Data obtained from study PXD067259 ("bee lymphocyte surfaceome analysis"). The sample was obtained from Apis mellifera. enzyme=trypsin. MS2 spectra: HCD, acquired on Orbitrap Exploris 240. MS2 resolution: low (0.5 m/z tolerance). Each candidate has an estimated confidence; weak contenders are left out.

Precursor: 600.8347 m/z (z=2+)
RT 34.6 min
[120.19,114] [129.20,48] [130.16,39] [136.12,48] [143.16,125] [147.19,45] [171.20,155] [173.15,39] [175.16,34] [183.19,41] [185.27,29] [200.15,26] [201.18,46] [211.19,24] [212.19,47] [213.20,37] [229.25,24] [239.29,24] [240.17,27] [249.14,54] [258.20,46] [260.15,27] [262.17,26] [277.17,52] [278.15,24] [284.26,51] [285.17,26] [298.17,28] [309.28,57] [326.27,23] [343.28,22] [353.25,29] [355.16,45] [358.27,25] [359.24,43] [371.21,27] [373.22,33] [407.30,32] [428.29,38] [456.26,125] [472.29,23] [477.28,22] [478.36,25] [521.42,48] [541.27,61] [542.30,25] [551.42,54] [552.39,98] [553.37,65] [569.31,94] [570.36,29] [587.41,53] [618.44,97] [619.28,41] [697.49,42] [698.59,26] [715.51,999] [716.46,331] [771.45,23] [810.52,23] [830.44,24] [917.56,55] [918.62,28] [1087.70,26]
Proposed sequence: LGISDPPNFIK
How sure: confident
Competing matches: nothing close
Theoretical neutral mass: 1199.6550 Da
Precursor error: -0.1 ppm
Intensity explained: 57%
Cleavages seen: 9 of 10
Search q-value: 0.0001
Protein match: E3 UFM1-protein ligase 1 homolog (LOC411483, A0A7M7GAL1)
Residues: 276-286
Species: Apis mellifera
Observed mass: 1199.655 Da
Order taken from the database: F9-I10
Peak annotations:
mz,ion
715.51,y6
716.46,y6 13C
171.20,b2
143.16,a2
120.19,F immonium
618.44,y5
917.56,y8
284.26,b3
521.42,y4
129.20,y1-H2O
147.19,y1
697.49,y6-H2O
619.28,y5 13C
407.30,y3
353.25,b4-H2O
918.62,y8 13C
371.21,b4
1087.70,y10
358.27,y6(2+)
830.44,y7
343.28,a4